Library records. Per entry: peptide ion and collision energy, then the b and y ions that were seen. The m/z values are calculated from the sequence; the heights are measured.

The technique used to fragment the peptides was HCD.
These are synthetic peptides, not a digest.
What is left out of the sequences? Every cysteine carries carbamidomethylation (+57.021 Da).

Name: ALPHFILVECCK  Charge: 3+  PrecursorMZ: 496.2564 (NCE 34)
147.113 25 y1
185.128 75 b2
307.143 59 y2
419.240 6 b4
467.174 83 y3
566.309 42 b5
596.217 100 y4
603.294 39 y9^2
651.820 22 y10^2
679.393 53 b6
792.477 20 b7
808.369 54 y6
921.453 48 y7
1068.522 69 y8
1205.581 4 y9

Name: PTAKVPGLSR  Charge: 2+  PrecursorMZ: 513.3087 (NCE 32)
175.119 16 y1
199.108 11 b2
265.158 2 y5^2
270.145 8 b3
314.692 1 y6^2
378.740 3 y7^2
398.240 16 b4
414.259 4 y8^2
432.257 3 y4
464.782 12 y9^2
497.308 16 b5
529.309 100 y5
628.378 32 y6
651.382 1 b7
756.473 16 y7
827.510 26 y8
928.557 11 y9

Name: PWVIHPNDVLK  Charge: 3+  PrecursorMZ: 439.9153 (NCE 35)
147.113 96 y1
260.197 31 y2
284.139 69 b2
343.198 56 y6^2
359.265 19 y3
383.208 83 b3
411.727 41 y7^2
422.727 10 b7^2
474.292 7 y4
480.240 97 b8^2
496.292 25 b4
517.803 16 y9^2
588.335 30 y5
610.843 23 y10^2
633.351 20 b5
685.388 100 y6
822.447 18 y7
935.531 11 y8
959.473 14 b8

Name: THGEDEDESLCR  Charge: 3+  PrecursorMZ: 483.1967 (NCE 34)
175.119 26 y1
224.620 2 y3^2
239.114 56 b2
268.136 3 y4^2
296.135 6 b3
335.150 52 y2
425.178 13 b4
448.234 48 y3
535.266 100 y4
540.205 34 b5
664.308 26 y5
669.247 25 b6
779.335 10 y6
784.274 31 b7
913.317 7 b8
1000.349 3 b9

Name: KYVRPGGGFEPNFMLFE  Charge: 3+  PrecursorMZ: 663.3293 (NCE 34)
148.060 51 y1
292.166 2 b2
295.129 98 y2
391.234 1 b3
408.213 4 y3
481.764 4 b9^2
546.285 30 b10^2
547.335 5 b4
594.812 11 b11^2
651.833 100 b12^2
725.367 78 b13^2
758.431 1 b7
790.888 28 b14^2
815.452 1 b8
847.430 10 b15^2
962.521 3 b9
1091.563 23 b10
1302.659 3 b12

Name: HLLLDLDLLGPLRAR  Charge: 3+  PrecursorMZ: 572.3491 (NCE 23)
175.119 2 y1
246.156 1 y2
251.150 67 b2
306.701 1 y5^2
335.211 2 y6^2
364.234 10 b3
391.753 1 y7^2
448.295 47 y8^2
467.274 1 b8^2
477.318 3 b4
505.809 1 y9^2
523.816 1 b9^2
552.327 1 b10^2
562.351 23 y10^2
592.345 9 b5
619.864 9 y11^2
669.415 1 y6
676.406 21 y12^2
732.948 100 y13^2
770.964 2 b14^2
789.490 30 y14^2
820.456 11 b7
933.540 2 b8

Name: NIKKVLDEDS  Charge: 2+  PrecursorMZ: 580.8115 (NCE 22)
106.050 3 y1
221.077 8 y2
228.134 15 b2
350.119 7 y3
356.229 1 b3
406.255 3 b7^2
465.146 6 y4
467.248 7 y8^2
470.777 16 b8^2
484.324 3 b4
523.790 9 y9^2
528.290 100 b9^2
578.230 4 y5
583.393 6 b5
677.299 2 y6
696.477 7 b6
805.394 6 y7
811.504 6 b7
933.489 20 y8
940.546 3 b8
1055.573 1 b9

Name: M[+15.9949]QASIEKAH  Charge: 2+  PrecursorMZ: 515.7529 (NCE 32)
156.077 100 y1
227.114 30 y2
276.101 68 b2
342.687 6 y6^2
347.138 36 b3
355.209 28 y3
378.206 2 y7^2
434.170 5 b4
484.251 45 y4
597.336 19 y5
676.297 2 b6
684.367 75 y6
755.405 86 y7
875.429 9 b8
883.463 8 y8

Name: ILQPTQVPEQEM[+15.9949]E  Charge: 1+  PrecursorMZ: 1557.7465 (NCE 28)
227.175 1 b2
295.096 1 y2
355.234 2 b3
424.138 1 y3
552.197 4 y4
553.334 1 b5
681.393 4 b6
778.292 100 y6
780.461 20 b7
877.361 12 y7
1005.419 2 y8
1006.557 1 b9
1134.615 2 b10
1203.520 14 y10
1263.658 1 b11
1331.578 2 y11
1410.693 1 b12